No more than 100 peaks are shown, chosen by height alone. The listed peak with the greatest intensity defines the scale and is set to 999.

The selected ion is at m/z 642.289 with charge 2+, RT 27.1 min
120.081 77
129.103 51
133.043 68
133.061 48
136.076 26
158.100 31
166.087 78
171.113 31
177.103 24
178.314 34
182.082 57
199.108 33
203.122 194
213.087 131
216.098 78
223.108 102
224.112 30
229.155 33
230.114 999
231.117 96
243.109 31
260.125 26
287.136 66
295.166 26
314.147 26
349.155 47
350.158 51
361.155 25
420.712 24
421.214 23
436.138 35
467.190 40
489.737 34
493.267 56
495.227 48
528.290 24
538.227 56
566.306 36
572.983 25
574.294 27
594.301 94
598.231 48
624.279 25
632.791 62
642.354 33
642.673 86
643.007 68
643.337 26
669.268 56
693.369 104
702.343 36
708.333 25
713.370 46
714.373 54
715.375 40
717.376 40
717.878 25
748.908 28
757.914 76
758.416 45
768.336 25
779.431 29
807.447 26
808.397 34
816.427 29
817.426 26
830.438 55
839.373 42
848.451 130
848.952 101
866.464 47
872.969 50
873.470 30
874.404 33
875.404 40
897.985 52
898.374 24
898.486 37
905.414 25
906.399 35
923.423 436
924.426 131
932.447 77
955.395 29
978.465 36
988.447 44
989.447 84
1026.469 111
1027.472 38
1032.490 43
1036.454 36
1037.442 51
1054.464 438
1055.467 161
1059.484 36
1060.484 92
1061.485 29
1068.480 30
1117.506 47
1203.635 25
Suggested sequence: TNAVAHVDDMPN
Probability: 99%
Mods: none
Protein match: Hemoglobin subunit alpha (HBA1, P69905)
Taxon: Homo sapiens
Specificity: one end was not made by the enzyme
Fragment ions: y1 133.061; y2 230.114; y3 361.155; y8 898.374; y10 1068.480; b2 216.098; b3 287.136; b6 594.301; b7 693.369; b8 808.397; b9 923.423; b10 1054.464; y2-NH3 213.087; b9-H2O 905.414; b9-NH3 906.399; b10-H2O 1036.454; b10-NH3 1037.442; a6 566.306; a10 1026.469; internal AV 171.113; internal HVDD 467.190; y2 isotope 231.117; b9 isotope 924.426; a10 isotope 1027.472; b10 isotope 1055.467

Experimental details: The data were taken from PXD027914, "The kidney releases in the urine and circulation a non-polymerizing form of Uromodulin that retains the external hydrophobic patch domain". The sample was prepared from Homo sapiens. The sample: method: Orbitrap Fusion Lumos, chymotrypsin digest, EThcD. The proteins were cleaved with chymotrypsin. The peptide ions were fragmented by HCD.